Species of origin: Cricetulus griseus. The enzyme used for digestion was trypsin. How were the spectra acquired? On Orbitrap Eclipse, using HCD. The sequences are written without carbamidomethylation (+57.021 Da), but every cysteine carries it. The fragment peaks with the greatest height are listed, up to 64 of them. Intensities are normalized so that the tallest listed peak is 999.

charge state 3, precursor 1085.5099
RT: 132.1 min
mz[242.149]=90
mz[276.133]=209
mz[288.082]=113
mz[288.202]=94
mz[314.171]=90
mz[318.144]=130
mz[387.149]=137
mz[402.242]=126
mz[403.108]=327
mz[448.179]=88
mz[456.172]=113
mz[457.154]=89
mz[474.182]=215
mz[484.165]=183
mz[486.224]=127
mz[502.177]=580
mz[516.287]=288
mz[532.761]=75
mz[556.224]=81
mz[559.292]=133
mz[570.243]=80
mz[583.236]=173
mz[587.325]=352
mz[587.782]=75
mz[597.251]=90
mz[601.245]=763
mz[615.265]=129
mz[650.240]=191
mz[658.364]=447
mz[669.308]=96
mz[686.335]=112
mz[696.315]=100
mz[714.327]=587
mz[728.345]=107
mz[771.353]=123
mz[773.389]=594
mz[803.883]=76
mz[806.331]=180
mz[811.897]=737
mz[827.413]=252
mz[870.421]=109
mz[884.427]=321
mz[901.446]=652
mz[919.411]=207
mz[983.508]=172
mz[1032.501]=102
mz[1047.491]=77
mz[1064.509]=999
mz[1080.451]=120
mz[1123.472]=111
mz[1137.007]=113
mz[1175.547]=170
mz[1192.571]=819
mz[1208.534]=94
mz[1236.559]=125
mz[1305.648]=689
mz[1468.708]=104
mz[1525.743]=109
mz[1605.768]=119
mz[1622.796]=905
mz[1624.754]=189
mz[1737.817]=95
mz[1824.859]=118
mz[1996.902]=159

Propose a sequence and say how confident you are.
1. DGDDVVIIGVFQGDSDPGYLQYQDAANNLR | 0.99

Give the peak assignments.
242.15 (internal LQ), 276.13 (internal FQ), 288.08 (b3), 288.20 (y2), 314.17 (internal DVV), 318.14 (internal PGY), 387.15 (internal GDDV), 402.24 (y3), 403.11 (b4), 448.18 (internal FQGD), 474.18 (a5), 484.17 (b5-H2O), 502.18 (b5), 516.29 (y4), 532.76 (y9(2+)), 583.24 (b6-H2O), 587.33 (y5), 587.78 (y10-H2O(2+)), 601.25 (b6), 658.36 (y6), 686.34 (a7), 696.32 (b7-H2O), 714.33 (b7), 773.39 (y7), 811.90 (y14(2+)), 827.41 (b8), 884.43 (b9), 901.45 (y8), 983.51 (b10), 1047.49 (y9-NH3), 1064.51 (y9), 1175.55 (y10-NH3), 1192.57 (y10), 1305.65 (y11), 1468.71 (y12), 1525.74 (y13), 1605.77 (y14-NH3), 1622.80 (y14), 1737.82 (y15), 1824.86 (y16), 1996.90 (y18)

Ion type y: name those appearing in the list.
y2, y3, y4, y5, y6, y7, y8, y9, y10, y11, y12, y13, y14, y15, y16 and y18.

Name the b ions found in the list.
b3, b4, b5, b6, b7, b8, b9 and b10.

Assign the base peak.
m/z 1064.509: y9, the last 9 residues (YQDAANNLR), charge 1+.